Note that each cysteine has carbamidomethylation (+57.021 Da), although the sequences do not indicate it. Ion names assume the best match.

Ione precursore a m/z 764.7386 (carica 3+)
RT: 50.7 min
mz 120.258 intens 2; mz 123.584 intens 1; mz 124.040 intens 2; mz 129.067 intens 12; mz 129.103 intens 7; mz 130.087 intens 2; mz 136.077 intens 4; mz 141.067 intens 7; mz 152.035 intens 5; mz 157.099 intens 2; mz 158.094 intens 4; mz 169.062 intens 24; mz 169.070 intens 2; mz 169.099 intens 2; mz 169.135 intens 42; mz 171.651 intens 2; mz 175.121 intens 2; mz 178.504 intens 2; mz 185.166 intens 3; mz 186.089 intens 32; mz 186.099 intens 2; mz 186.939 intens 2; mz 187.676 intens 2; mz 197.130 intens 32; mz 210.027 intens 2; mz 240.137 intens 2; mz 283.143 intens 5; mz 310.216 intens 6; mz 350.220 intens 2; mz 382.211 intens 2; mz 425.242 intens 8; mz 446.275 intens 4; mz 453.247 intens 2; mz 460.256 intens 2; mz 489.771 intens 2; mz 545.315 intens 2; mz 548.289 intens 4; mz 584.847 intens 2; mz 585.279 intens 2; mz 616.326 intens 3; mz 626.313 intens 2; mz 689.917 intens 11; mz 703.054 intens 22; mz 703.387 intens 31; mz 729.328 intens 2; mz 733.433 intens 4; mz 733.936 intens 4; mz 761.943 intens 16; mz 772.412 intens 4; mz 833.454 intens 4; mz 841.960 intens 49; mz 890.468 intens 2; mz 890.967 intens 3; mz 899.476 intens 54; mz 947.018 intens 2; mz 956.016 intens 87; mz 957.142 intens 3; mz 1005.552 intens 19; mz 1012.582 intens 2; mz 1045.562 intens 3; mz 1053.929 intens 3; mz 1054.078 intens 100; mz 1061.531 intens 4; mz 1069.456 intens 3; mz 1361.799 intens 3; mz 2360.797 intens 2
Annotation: y1 (175.121), y4 (446.275), y10 (1012.582), y11^2+ (584.847), y13^2+ (689.917), y14^2+ (733.433), y15^2+ (761.943), y16^2+ (841.960), y17^2+ (899.476), y18^2+ (956.016), y19^2+ (1005.552), y20^2+ (1054.078), y20^3+ (703.054), b2 (186.089), b3 (283.143), b4 (382.211), y13-NH3 (1361.799), y16-NH3^2+ (833.454), y17-H2O^2+ (890.468), y17-NH3^2+ (890.967), y18-H2O^2+ (947.018), y20-NH3^2+ (1045.562), b2-NH3 (169.062), a2 (158.094), GA internal (129.067), VG-CO internal (129.103), VG internal (157.099), PV-CO internal (169.135), PV internal (197.130), PVL internal (310.216), PVLD internal (425.242), y20^3+ M+1 (703.387), y14^2+ M+1 (733.936)
Call: GQPVLDCGSPIRIPVGAETLGR, 99%
Modified residues: only the fixed ones; Molecular formula: C98H166N30O31S; Calculated monoisotopic mass: 2291.2056 Da; Precursor error: -5.1 ppm; Bonds covered: 12 of 21; Precursor neutral mass: 2291.194 Da; Order not shown by the fragments: G1-Q2, P10-I11, I13-E18, T19-G21

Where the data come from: Material from Trichoplusia ni was analysed. The sample: strain: High Five cells; material: purified recombinant human UBR4/KCMF1/CALM1 complex with copurified insect proteins; extract: HisTrap affinity and size-exclusion purification. Cleavage enzyme: trypsin. The fragmentation method was HCD, and the measurements were made on Orbitrap Exploris 480.